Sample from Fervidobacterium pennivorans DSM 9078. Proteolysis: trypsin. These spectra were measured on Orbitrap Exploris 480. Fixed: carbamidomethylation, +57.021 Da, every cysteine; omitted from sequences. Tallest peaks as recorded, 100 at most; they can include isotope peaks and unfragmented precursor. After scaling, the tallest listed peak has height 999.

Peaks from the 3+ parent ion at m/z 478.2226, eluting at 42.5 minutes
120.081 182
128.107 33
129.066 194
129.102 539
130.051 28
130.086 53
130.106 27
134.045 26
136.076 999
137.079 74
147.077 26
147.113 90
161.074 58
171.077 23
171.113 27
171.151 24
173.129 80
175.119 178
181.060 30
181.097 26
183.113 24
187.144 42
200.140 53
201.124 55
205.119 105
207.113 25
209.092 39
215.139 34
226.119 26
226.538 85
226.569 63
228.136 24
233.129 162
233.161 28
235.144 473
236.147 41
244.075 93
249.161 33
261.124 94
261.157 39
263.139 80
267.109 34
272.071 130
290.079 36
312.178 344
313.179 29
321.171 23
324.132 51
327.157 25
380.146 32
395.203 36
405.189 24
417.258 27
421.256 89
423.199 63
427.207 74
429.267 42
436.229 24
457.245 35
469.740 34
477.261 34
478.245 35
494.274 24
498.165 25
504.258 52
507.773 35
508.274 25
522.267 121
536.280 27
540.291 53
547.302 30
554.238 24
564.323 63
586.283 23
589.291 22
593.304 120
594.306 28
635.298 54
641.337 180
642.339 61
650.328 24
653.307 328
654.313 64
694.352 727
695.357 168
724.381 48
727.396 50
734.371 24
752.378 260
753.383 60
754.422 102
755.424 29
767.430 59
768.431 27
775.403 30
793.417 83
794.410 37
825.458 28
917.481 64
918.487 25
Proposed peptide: ECEPYLTIDHR
Probability correct: 99%
Modified residues: only the fixed ones
Calculated monoisotopic mass: 1431.6453 Da
Share of listed intensity explained: 28%
Bond coverage: 9 of 10
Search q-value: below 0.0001
Protein: Ion-translocating oxidoreductase complex subunit C (rnfC, H9U9Z4)
Taxon: Fervidobacterium pennivorans
Neutral mass: 1431.646 Da
Specificity: one end was not made by the enzyme
Order not fixed by the main ion series: E1-C2
Annotated peaks: Imm-Y at 136.076, Imm-Y isotope at 137.079, y1+ at 175.119, b2-H2O+ at 272.071, b2+ at 290.079, y2+ at 312.178, y2+ isotope at 313.179, y5++ at 321.171, y3+ at 427.207, b4-H2O+ at 498.165, y8++ at 507.773, y8++ isotope at 508.274, y4+ at 540.291, y5+ at 641.337, y5+ isotope at 642.339, y6+ at 754.422, y6+ isotope at 755.424, y7+ at 917.481, y7+ isotope at 918.487